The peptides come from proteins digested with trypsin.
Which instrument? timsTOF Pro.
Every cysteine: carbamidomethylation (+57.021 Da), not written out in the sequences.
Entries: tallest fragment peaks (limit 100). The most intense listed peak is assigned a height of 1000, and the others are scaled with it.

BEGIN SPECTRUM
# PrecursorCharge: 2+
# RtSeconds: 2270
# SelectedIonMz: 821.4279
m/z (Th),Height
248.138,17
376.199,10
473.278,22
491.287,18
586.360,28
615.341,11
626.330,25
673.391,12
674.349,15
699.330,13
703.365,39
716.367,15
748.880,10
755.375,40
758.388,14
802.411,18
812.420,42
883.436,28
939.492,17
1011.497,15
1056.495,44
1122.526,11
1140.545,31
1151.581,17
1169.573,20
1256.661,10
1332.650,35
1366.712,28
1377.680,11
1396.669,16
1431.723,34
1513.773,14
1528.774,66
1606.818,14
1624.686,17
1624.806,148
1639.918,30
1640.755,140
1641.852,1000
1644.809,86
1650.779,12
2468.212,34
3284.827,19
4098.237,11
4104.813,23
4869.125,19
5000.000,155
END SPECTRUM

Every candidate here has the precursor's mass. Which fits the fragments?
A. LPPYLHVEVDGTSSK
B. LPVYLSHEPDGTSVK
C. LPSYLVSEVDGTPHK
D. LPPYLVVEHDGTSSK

Answer: B
Matching b and y ions: 3 for A, 14 for B, 4 for C and 3 for D.

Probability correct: 99%
Marked peaks:
- 1641.852: parent
- 1528.774: y14
- 1056.495: y10
- 812.420: parent-H2O^2
- 703.365: y7
- 1332.650: y12
- 1431.723: y13
- 586.360: b5
- 473.278: b4
- 1169.573: y11
- 491.287: y5
- 1151.581: b10
- 939.492: b8
- 1396.669: b13
- 716.367: y13^2
- 673.391: b6